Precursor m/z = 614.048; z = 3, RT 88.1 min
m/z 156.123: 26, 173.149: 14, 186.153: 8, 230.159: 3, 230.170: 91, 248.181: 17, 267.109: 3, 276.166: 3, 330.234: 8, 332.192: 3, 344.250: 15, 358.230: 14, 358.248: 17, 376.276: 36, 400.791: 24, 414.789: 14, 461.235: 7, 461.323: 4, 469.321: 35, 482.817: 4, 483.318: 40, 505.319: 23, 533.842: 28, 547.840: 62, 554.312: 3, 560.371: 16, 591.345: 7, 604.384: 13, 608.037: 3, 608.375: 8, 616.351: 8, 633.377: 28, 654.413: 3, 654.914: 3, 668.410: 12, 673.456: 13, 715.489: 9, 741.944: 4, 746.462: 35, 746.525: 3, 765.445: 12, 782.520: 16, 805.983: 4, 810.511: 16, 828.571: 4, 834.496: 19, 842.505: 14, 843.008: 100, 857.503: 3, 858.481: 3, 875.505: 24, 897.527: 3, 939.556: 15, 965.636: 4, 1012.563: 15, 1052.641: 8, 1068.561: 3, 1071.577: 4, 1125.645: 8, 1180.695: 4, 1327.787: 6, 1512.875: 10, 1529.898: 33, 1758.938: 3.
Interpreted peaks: tag ion 230.17; b5++ 547.84; b4++ 483.32; y1 376.28; y4 746.46; y3 633.38; y5 875.51; y2 505.32; b2++ 358.25; y6 1012.56; b1 358.23; b3++ 414.79; b6++ 604.38; b7++ 668.41; b2 715.49; a1 330.23; y7 1125.65; y3-NH3 616.35; precursor-NH3+++ 608.38; b4 965.64; b3 828.57; precursor-H2O+++ 608.04; y5-NH3 858.48
Proposed peptides:
  [TMT6plex]-QK[TMT6plex]LHELQEK[TMT6plex] (high)
PTMs: a TMT 6/10/11-plex tag on the N-terminus, a TMT 6/10/11-plex tag on K2 and a TMT 6/10/11-plex tag on K9
Chemical formula: C74[13C]12H145N18[15N]3O22
Bond coverage: 8 of 8
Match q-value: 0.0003
From protein: Apolipoprotein A-I (APOA1, P02647)
Organism: Homo sapiens
Stretches of unproven order: none

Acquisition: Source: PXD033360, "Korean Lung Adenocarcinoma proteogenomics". Sample species: Homo sapiens. Proteolysis was carried out with trypsin. Acquisition details: instrument Q Exactive, fragmentation HCD.